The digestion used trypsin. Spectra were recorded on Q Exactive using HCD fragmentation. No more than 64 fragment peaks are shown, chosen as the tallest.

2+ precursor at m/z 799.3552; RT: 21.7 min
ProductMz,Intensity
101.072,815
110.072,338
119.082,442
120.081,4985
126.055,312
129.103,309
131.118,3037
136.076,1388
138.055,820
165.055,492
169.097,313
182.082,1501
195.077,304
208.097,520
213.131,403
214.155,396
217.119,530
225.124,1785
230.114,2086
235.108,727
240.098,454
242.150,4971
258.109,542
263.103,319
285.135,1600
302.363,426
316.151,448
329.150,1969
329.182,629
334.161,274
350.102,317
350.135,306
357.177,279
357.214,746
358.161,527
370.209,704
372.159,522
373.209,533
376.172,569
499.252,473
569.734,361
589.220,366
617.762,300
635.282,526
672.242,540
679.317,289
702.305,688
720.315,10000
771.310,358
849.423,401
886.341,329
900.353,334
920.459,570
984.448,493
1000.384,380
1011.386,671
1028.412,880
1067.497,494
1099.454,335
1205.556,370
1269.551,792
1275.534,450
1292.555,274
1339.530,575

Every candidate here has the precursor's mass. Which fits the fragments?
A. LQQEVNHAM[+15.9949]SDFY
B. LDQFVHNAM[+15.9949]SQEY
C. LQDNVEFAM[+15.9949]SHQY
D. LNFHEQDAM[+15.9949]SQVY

A, LQQEVNHAM[+15.9949]SDFY.

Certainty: 99%
What each peak is: imm Q 101.072 | imm H 110.072 | imm F 120.081 | imm Y 136.076 | y1 182.082 | a2 214.155 | b2-NH3 225.124 | b2 242.150 | y2 329.150 | internal M[+15.9949]SD 350.102 | internal SDF 350.135 | internal QEV 357.177 | b3 370.209 | b4 499.252 | b11^2 635.282 | b7 849.423 | y7 886.341 | b8 920.459 | y8 1000.384 | b9 1067.497 | y9 1099.454 | b11-CH4SO 1205.556 | b11 1269.551 | y11-CH4SO 1292.555 | y11-NH3 1339.530